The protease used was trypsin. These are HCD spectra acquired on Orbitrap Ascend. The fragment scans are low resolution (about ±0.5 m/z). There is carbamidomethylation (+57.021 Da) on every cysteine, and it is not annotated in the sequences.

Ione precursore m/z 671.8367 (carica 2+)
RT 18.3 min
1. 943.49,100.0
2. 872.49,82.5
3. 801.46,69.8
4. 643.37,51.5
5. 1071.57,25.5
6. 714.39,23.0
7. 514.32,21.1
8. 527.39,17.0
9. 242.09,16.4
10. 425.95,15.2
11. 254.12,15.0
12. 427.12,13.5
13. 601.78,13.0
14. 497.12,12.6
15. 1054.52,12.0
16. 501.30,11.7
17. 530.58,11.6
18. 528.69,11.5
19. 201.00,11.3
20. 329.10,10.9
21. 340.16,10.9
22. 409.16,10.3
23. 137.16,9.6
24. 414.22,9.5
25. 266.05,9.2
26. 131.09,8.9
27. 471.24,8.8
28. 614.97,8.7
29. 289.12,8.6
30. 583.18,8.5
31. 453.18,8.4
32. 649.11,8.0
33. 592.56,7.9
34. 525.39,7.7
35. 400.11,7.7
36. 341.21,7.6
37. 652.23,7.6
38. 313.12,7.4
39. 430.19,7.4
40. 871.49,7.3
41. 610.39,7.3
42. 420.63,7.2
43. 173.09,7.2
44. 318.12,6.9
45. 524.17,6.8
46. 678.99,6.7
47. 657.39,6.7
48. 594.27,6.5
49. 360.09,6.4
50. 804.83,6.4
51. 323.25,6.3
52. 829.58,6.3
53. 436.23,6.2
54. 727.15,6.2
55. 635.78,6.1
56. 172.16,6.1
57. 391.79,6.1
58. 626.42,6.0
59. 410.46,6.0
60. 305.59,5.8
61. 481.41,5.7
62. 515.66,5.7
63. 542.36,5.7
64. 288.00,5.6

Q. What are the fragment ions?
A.
a2: 131.09
y1-H2O: 137.16
b3-H2O: 254.12
y3-NH3: 323.25
y3: 340.16
b4: 400.11
b5-H2O: 453.18
b5: 471.24
y5: 514.32
b6-NH3: 525.39
y11-H2O²⁺: 527.39
b6: 542.36
y6-NH3: 626.42
y6: 643.37
y7: 714.39
y8: 801.46
b9: 829.58
y9: 872.49
y10: 943.49
y11-NH3: 1054.52
y11: 1071.57

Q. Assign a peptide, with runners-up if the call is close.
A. ASIQAASAESSGQK[Label:13C(6)15N(2)] (very high)

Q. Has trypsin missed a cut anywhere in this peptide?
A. No, none.